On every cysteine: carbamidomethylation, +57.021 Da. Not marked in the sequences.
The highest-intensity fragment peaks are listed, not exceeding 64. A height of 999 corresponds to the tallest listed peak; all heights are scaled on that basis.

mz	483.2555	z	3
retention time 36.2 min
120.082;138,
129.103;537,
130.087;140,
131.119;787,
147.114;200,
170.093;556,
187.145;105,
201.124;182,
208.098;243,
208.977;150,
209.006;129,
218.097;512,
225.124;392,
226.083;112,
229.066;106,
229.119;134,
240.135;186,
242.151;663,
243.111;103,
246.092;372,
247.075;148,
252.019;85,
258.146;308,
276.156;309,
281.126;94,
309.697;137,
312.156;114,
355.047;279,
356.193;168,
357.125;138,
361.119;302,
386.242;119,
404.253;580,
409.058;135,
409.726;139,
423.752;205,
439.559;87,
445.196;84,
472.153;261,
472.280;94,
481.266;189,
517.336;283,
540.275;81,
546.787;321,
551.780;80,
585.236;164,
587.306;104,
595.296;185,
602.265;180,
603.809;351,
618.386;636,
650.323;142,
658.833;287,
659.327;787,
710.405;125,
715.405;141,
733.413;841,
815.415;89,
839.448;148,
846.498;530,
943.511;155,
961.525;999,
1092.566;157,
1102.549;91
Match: LQNMDLDTIKEK
How sure: 99%
Monoisotopic mass: 1446.7388 Da | Mass error: +4.0 ppm | Bond coverage: 10 of 11 | From protein: Complexin-4 (CPLX4, Q7Z7G2) | Species: Homo sapiens
Assignments: y(1)-18 = 129.103, y(1)-17 = 130.087, y(1) = 147.114, int(DL-28) = 201.124, int(NM-28) = 218.097, b(2)-17 = 225.124, int(DL) = 229.119, b(2) = 242.151, int(QN) = 243.111, int(NM) = 246.092, int(MD) = 247.075, y(2)-18 = 258.146, y(2) = 276.156, y(5)(2+) = 309.697, b(3) = 356.193, int(NMD) = 361.119, y(3)-18 = 386.242, y(3) = 404.253, y(7)(2+) = 423.752, int(DLDT) = 445.196, int(TIKE) = 472.280, y(8)(2+) = 481.266, y(4) = 517.336, y(9)(2+) = 546.787, b(5)-17 = 585.236, y(10)-17(2+) = 595.296, b(5) = 602.265, y(10)(2+) = 603.809, y(5) = 618.386, y(11)-18(2+) = 658.833, y(11)-17(2+) = 659.327, y(6)-18 = 715.405, y(6) = 733.413, y(7) = 846.498, y(8)-18 = 943.511, y(8) = 961.525, y(9) = 1092.566

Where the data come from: This one is from Homo sapiens. Frag. method: HCD.